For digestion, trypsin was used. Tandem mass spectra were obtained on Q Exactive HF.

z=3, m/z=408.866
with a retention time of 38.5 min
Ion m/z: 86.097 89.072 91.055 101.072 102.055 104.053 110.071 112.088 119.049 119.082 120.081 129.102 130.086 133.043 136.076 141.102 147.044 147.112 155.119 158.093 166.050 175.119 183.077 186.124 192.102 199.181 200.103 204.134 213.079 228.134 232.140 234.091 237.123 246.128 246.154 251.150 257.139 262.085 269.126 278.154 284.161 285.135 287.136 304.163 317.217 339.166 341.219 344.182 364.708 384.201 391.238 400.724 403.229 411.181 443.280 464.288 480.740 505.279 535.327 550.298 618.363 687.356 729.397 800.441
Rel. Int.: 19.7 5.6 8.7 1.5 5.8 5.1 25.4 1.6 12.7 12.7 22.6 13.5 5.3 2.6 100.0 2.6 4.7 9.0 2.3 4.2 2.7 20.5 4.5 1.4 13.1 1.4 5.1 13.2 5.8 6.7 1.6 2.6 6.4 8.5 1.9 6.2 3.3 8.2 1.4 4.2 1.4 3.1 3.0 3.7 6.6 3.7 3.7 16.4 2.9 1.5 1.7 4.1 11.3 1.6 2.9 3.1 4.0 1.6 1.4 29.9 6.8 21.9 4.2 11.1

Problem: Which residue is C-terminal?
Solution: Arginine [R].

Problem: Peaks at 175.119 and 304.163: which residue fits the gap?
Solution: The gap is 129.044, which matches glutamate (E), residue mass 129.043.

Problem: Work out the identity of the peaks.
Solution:
86.097: imm(L/I)
102.055: imm(E)
110.071: imm(H)
112.088: imm(R-NH3)
120.081: imm(F)
133.043: imm(C(cam))
136.076: imm(Y)
158.093: y1-NH3
175.119: y1
234.091: TC[+57.0215]-CO internal
237.123: a2
251.150: LH internal
257.139: HF-CO internal
262.085: TC[+57.0215] internal
285.135: HF internal
287.136: y2-NH3
304.163: y2
344.182: y5^2
384.201: HFV internal
400.724: y6^2
403.229: y3
411.181: C[+57.0215]LH internal
480.740: y7^2
550.298: y4
687.356: y5
800.441: y6

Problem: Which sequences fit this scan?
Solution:
#1 YTC[+57.0215]LHFVER (0.99)

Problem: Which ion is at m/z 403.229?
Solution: That peak, m/z 403.229, is y3: the last 3 residues (VER), charge 1+.